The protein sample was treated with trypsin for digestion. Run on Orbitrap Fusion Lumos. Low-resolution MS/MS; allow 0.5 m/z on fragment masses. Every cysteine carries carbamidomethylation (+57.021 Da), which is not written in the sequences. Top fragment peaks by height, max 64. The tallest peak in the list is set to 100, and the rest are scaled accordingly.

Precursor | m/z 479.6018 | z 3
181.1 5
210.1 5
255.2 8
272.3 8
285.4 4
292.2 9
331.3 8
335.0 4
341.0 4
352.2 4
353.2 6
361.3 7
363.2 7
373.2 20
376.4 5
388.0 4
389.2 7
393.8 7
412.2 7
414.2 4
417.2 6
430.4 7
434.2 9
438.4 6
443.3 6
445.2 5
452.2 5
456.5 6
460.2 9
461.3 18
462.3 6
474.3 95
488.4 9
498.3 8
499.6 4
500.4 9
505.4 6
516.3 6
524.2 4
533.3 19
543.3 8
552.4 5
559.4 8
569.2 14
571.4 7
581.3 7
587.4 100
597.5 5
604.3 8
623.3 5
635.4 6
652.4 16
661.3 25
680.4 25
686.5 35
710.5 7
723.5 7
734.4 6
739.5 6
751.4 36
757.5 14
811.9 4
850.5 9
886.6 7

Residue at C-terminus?
Arginine, R.

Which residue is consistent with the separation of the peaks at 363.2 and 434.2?
Delta = 71.0; match: alanine (A) (residue mass 71.0).

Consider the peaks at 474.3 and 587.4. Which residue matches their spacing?
The spacing of 113.1 matches leucine or isoleucine (L/I), whose residue mass is 113.1.

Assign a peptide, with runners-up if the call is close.
YQAAVFAVLTTPR
P(correct): 0.99
Could also be: n/a

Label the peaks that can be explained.
- 587.4: y5
- 474.3: y4
- 751.4: b7
- 686.5: y6
- 680.4: b6
- 373.2: y3
- 533.3: b5
- 652.4: a6
- 757.5: y7
- 850.5: b8
- 434.2: b4
- 292.2: b2
- 272.3: y2
- 255.2: y2-NH3
- 363.2: b3
- 516.3: b5-NH3